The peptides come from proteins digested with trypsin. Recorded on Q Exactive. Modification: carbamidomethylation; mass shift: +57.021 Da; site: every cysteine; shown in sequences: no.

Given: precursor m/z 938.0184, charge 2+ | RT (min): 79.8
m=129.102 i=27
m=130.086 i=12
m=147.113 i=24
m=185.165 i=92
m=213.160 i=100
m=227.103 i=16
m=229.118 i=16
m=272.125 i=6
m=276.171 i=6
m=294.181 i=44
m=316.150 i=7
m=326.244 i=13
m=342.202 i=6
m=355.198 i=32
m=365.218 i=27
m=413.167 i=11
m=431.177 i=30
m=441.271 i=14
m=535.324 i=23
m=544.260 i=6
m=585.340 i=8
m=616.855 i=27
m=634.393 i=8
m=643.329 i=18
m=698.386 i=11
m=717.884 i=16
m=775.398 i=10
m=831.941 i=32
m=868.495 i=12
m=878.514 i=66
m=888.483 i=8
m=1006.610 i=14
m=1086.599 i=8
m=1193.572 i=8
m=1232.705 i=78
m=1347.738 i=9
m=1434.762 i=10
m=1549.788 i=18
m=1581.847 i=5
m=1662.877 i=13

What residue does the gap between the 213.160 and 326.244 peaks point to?
The gap comes to 113.084. The residue that fits is leucine or isoleucine (L/I), residue mass 113.084.

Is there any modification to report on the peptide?
The answer is no.

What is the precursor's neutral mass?
Take the m/z, subtract 1.00728, multiply what remains by 2, and you get 1874.022 Da.

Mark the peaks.
129.102 y_1-H2O; 130.086 y_1-NH3; 147.113 y_1; 185.165 a_2; 213.160 b_2; 227.103 int. PE; 229.118 int. LD; 276.171 y_2-H2O; 294.181 y_2; 316.150 int. LDS; 326.244 b_3; 342.202 int. ILD; 355.198 int. PEK; 365.218 y_3; 431.177 int. LDSD; 441.271 b_4; 535.324 y_5; 585.340 int. PFVGLA; 616.855 y_11^2; 634.393 y_6; 643.329 b_6; 698.386 int. PEKPFV; 717.884 y_13^2; 775.398 y_14^2; 831.941 y_15^2; 878.514 y_8; 888.483 y_16^2; 1006.610 y_9; 1232.705 y_11; 1347.738 y_12; 1434.762 y_13; 1549.788 y_14; 1581.847 b_15; 1662.877 y_15

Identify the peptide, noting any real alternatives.
VILDSDPEKPFVGLAFK
Probability correct: 99%

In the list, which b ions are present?
b2, b3, b4, b6 and b15.

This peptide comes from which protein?
Elongation factor G 1 (fusA1, Q1D9P5), residues 301 to 317.